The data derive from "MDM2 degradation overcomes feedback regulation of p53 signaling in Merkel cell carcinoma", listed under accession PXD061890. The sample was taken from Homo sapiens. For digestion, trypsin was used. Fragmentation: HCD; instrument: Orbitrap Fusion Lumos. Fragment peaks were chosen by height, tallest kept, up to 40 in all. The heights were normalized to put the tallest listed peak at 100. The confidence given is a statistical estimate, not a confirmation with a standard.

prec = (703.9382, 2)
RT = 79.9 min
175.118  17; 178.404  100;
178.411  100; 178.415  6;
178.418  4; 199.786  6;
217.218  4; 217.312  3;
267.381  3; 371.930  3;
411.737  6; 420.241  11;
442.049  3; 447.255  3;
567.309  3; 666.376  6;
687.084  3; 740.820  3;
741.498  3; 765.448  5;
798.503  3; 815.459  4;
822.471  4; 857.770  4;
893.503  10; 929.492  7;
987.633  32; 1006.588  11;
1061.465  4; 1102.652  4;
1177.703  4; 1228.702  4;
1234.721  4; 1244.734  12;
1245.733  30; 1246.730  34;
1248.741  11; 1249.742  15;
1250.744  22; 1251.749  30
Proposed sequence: (tmtpro)-DFVVGALILR
Confidence: 0.99
Modifications: a TMTpro tag on the N-terminus; Calculated mass: 1405.8618 Da; Precursor error: +0.1 ppm; Matched intensity: 19%; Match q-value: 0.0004; Order not shown by the fragments: none
Fragment matches: y9 (987.633), y1 (175.118), b7 (1006.588), b1 (420.241), b6 (893.503), b3 (666.376), b4 (765.448), b5 (822.471), y7 (741.498), b2 (567.309)